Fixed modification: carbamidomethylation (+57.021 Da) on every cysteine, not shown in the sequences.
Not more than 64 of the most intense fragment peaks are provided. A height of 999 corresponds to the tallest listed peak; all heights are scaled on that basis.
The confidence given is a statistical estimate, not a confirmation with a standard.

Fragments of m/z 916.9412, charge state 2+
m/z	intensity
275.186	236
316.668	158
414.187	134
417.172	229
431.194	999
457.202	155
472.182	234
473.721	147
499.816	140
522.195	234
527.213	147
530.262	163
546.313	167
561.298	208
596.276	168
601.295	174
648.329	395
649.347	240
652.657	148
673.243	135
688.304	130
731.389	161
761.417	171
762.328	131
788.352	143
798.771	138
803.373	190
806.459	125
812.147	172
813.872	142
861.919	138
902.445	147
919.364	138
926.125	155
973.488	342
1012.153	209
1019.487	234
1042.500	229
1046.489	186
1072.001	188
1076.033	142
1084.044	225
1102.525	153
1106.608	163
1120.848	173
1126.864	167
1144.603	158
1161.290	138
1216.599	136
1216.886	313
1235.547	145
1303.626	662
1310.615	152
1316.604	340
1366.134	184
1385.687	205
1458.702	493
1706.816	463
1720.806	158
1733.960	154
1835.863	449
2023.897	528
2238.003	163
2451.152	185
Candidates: {"DMLAVACVNQWEQLR": "high, 90%"}
Monoisotopic mass: 1831.8709 Da
Matched intensity: 19%
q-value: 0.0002
Species: Homo sapiens
Residues whose order the peaks leave open: D1-A4, C7-V8, N9-Q10, W11-R15
Assignments: 731.389 y5, 973.488 y7, 1303.626 y10, 431.194 b4, 530.262 b5, 601.295 b6, 1385.687 y11-NH3

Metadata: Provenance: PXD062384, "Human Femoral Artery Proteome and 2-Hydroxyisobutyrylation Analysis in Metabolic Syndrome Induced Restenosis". The specimen is from Homo sapiens. Peptides were produced with trypsin as the protease. What were the spectra measured on? timsTOF Pro. Multiply charged fragments may be listed at their singly charged m/z, since the data were charge-deconvoluted.